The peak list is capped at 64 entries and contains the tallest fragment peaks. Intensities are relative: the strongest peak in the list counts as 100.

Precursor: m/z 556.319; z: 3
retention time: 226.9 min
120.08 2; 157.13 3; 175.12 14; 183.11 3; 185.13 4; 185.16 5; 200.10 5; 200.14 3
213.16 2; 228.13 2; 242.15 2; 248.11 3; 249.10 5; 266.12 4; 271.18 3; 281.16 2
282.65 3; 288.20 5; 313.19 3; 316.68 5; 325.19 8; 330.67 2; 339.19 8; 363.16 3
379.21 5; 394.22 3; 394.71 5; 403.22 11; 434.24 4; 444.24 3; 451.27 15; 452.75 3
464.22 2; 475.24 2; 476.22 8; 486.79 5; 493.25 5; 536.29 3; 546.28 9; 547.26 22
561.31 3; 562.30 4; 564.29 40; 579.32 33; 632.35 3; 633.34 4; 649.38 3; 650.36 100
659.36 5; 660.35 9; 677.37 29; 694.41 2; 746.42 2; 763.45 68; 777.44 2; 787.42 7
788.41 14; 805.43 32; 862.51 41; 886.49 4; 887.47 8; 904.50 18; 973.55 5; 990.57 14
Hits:
* QHLNALQVIAQYLR (prob. 0.99)
Elemental formula: C75H123N23O20
Monoisotopic mass: 1665.9315 Da
Matched intensity: 95%
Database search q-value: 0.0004
Residues whose order the peaks leave open: Q1-H2
Fragment assignments:
175.12 → y1
288.20 → y2
451.27 → y3
579.32 → y4
650.36 → y5
763.45 → y6
862.51 → y7
990.57 → y8
266.12 → b2
379.21 → b3
493.25 → b4
564.29 → b5
282.65 → b5++
677.37 → b6
339.19 → b6++
805.43 → b7
403.22 → b7++
904.50 → b8
452.75 → b8++
271.18 → y2-NH3
434.24 → y3-NH3
561.31 → y4-H2O
562.30 → y4-NH3
633.34 → y5-NH3
746.42 → y6-NH3
973.55 → y8-NH3
248.11 → b2-H2O
249.10 → b2-NH3
475.24 → b4-H2O
476.22 → b4-NH3
546.28 → b5-H2O
547.26 → b5-NH3
659.36 → b6-H2O
660.35 → b6-NH3
330.67 → b6-NH3++
787.42 → b7-H2O
788.41 → b7-NH3
394.22 → b7-H2O++
394.71 → b7-NH3++
886.49 → b8-H2O
887.47 → b8-NH3
444.24 → b8-NH3++
536.29 → b10-NH3++
649.38 → a6
157.13 → internal-AL-CO
185.13 → internal-AL
185.16 → internal-VI-CO
200.10 → internal-AQ
200.14 → internal-LN-CO
213.16 → internal-VI
228.13 → internal-LN
242.15 → internal-LQ
313.19 → internal-ALQ
363.16 → internal-AQY

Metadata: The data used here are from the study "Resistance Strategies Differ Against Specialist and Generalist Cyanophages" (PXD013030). The enzyme used for digestion was trypsin. Mass spectrometer Q Exactive, fragmentation HCD.